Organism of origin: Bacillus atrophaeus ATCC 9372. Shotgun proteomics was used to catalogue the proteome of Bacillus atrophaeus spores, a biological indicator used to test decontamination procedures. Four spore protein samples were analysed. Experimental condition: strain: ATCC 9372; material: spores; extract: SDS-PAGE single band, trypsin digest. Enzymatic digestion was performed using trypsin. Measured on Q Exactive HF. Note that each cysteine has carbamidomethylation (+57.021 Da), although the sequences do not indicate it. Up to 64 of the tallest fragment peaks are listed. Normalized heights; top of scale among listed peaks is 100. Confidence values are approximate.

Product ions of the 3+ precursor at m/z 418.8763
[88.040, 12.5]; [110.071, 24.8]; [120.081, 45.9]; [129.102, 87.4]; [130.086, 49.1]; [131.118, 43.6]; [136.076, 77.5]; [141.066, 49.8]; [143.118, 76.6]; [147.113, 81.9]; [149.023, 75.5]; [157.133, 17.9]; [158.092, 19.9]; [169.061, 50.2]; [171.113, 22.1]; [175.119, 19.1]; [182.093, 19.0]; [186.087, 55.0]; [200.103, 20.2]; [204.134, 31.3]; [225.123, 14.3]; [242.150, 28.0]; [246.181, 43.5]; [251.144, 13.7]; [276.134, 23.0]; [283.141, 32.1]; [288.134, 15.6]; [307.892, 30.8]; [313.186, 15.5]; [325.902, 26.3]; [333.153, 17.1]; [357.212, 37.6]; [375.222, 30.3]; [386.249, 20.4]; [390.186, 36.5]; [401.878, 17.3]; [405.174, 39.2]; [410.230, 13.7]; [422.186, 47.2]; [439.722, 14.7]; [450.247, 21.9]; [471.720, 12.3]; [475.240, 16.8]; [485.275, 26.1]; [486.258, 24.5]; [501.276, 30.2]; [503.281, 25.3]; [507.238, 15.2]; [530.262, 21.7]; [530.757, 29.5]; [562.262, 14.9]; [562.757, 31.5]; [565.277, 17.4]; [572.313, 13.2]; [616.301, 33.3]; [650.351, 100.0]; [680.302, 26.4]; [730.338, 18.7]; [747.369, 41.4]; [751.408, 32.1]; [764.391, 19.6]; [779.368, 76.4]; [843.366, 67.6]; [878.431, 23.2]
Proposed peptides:
1) IQAVYDDKM(+15.99)R [99%]
Modified residues: oxidation on M9
Calculated mass: 1253.6074 Da
Source protein: Metalloprotease (BATR1942_06230, A0ABM5LWT2)
Residues: 146-155
Species: Bacillus atrophaeus
Measured neutral mass: 1253.607 Da
Residues whose order the peaks leave open: I1-Q2, K8-M9
Peak labels: immonium Y 136.076; y6-CH4SO 779.368; y6 843.366; y6^2 422.186; y6-CH4SO^2 390.186; y5-CH4SO 616.301; y4^2 283.141; y9-NH3^2 562.757; y4-CH4SO 501.276; b2 242.150; y5 680.302; y7-CH4SO 878.431; y3 450.247; y3-CH4SO 386.249; y1-NH3 158.092; y1 175.119; y4 565.277; y8-CH4SO^2 475.240; b3 313.186; y8^2 507.238; y9-H2O^2 562.262; y7-CH4SO^2 439.722; b2-NH3 225.123; y4-CH4SO^2 251.144; immonium D 88.040; y7^2 471.720
Probable second peptide in the scan: ANFQEVK, 2+, precursor 418.22. Ions: y1 147.113; b2 186.087; y2 246.181; b3 333.153; y3 375.222; y4 503.281; y5 650.351; y6 764.391